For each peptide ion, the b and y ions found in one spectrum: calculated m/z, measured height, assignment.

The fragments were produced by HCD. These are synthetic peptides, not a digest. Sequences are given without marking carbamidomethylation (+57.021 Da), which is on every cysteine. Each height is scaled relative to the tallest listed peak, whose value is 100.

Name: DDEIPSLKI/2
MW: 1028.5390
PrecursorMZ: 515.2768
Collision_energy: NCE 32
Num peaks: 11
132.102 67 y1
231.061 62 b2
260.197 26 y2
279.186 5 y5(2+)
360.104 89 b3
373.281 7 y3
460.313 5 y4
473.188 4 b4
557.366 100 y5
670.450 14 y6
799.492 6 y7

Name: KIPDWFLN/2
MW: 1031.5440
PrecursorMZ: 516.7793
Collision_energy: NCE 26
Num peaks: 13
133.061 100 y1
242.186 26 b2
246.145 32 y2
339.239 2 b3
393.213 8 y3
394.211 10 b6(2+)
450.753 5 b7(2+)
454.266 5 b4
579.293 4 y4
640.345 19 b5
787.414 68 b6
791.372 51 y6
900.498 70 b7

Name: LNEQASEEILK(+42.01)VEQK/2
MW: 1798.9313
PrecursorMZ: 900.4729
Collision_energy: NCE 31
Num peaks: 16
147.113 9 y1
228.134 68 b2
275.171 22 y2
357.177 55 b3
404.214 36 y3
485.235 13 b4
503.282 82 y4
556.273 8 b5
673.388 81 y5
786.472 64 y6
899.556 42 y7
1028.599 27 y8
1157.641 23 y9
1244.673 100 y10
1315.710 69 y11
1443.769 25 y12

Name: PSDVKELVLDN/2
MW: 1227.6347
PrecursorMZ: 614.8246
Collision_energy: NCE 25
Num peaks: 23
133.061 37 y1
185.092 14 b2
248.088 60 y2
300.119 12 b3
361.172 38 y3
399.187 14 b4
434.742 8 b8(2+)
460.240 12 y4
491.284 13 b9(2+)
527.282 6 b5
548.798 100 b10(2+)
566.298 1 y10(2+)
573.324 4 y5
656.325 7 b6
702.367 3 y6
769.409 23 b7
830.462 11 y7
868.477 77 b8
929.530 7 y8
981.562 59 b9
1044.557 19 y9
1096.589 27 b10
1131.589 23 y10

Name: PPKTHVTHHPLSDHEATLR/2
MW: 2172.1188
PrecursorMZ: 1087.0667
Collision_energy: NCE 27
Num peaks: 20
175.119 14 y1
389.251 8 y3
460.288 16 y4
561.314 10 b5
660.383 36 b6
726.389 100 y6
761.430 10 b7
875.443 8 y15(2+)
898.489 32 b8
925.966 30 y16(2+)
928.448 8 y8
990.014 58 y17(2+)
1035.548 66 b9
1038.540 42 y18(2+)
1138.585 84 y10
1275.644 42 y11
1412.703 18 y12
1447.744 44 b13
1513.751 14 y13
1612.819 8 y14

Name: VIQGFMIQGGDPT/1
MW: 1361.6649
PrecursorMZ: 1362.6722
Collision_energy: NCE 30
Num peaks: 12
213.160 20 b2
217.118 69 y2
332.145 12 y3
341.218 37 b3
398.240 43 b4
446.188 12 y5
545.308 80 b5
574.247 41 y6
676.349 100 b6
687.331 29 y7
789.433 39 b7
917.491 14 b8

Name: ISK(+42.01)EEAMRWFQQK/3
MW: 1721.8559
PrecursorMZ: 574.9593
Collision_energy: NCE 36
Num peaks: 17
147.113 29 y1
201.123 21 b2
275.171 21 y2
403.230 3 y3
512.263 3 y7(2+)
547.782 14 y8(2+)
550.298 12 y4
612.303 19 y9(2+)
676.824 58 y10(2+)
736.378 11 y5
761.877 38 y11(2+)
805.393 100 y12(2+)
892.479 15 y6
1023.519 19 y7
1094.556 30 y8
1223.599 33 y9
1352.642 46 y10

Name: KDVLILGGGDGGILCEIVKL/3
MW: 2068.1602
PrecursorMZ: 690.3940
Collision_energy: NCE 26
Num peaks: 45
132.102 11 y1
244.129 6 b2
260.197 74 y2
341.729 2 b6(2+)
343.198 7 b3
359.265 21 y3
370.239 4 b7(2+)
381.215 7 y6(2+)
398.750 2 b8(2+)
437.757 27 y7(2+)
456.282 15 b4
472.349 9 y4
494.299 3 y8(2+)
513.285 5 b11(2+)
541.796 13 b12(2+)
569.366 62 b5
598.338 11 b13(2+)
601.392 15 y5
608.834 5 y11(2+)
637.345 6 y12(2+)
654.880 5 b14(2+)
665.855 4 y13(2+)
682.450 37 b6
694.366 8 y14(2+)
734.895 3 b15(2+)
739.471 9 b7
750.908 18 y15(2+)
761.423 58 y6
796.493 8 b8
799.416 23 b16(2+)
807.450 4 y16(2+)
853.514 12 b9
855.958 13 b17(2+)
874.507 100 y7
905.493 7 b18(2+)
968.541 5 b10
987.591 8 y8
1025.563 8 b11
1044.612 13 y9
1082.584 51 b12
1101.634 4 y10
1195.668 26 b13
1216.661 4 y11
1308.752 5 b14
1387.725 2 y14

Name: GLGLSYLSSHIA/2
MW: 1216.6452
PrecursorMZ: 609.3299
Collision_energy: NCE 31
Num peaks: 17
171.113 41 b2
203.139 4 y2
228.134 91 b3
314.177 9 y6(2+)
340.198 25 y3
341.218 10 b4
427.230 17 y4
428.250 10 b5
495.766 5 y9(2+)
514.262 38 y5
591.314 6 b6
627.346 40 y6
790.409 40 y7
791.430 15 b8
877.441 100 y8
990.525 10 y9
1047.547 41 y10

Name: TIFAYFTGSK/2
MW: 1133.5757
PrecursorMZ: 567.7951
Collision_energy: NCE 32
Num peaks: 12
147.113 2 y1
215.139 38 b2
234.145 3 y2
291.166 10 y3
362.207 6 b3
392.214 19 y4
433.245 1 b4
460.729 1 y8(2+)
539.282 18 y5
702.346 31 y6
773.383 29 y7
920.451 100 y8

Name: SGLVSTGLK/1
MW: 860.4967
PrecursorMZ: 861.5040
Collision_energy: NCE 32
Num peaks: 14
147.113 17 y1
258.145 65 b3
260.197 9 y2
317.218 50 y3
357.213 21 b4
418.266 56 y4
444.245 6 b5
505.298 100 y5
545.293 2 b6
602.314 15 b7
604.366 28 y6
715.398 8 b8
717.451 7 y7
774.472 3 y8